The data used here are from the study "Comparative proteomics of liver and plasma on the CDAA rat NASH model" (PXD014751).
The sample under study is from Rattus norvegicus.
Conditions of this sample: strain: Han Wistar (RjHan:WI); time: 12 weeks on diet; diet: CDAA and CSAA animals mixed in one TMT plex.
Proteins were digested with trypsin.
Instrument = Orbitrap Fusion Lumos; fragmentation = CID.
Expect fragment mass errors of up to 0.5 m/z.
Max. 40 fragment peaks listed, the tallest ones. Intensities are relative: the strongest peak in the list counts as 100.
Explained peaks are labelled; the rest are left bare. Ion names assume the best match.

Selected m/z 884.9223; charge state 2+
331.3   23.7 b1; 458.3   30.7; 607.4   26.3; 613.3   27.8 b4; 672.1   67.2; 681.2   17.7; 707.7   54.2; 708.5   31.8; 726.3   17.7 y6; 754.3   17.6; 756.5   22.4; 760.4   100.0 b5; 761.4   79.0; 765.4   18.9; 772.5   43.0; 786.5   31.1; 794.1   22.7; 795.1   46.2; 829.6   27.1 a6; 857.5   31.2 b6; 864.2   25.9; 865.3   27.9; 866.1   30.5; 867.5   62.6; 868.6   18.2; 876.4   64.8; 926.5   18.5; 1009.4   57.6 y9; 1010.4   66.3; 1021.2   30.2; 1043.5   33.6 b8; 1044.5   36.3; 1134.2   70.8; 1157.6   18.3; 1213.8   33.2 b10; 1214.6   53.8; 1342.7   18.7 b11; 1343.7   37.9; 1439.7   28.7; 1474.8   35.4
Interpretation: [+229.1629]-TPANFPDAGLEMNY [99%]
Chemical formula: C76[13C]4H118N17[15N]O25S
Calculated monoisotopic mass: 1767.8341 Da
Error: -2.3 ppm
Cleavages seen: 7 of 13
Protein match: Plasminogen (Plg, Q01177)
Protein positions: 411-424
Neutral mass: 1767.830 Da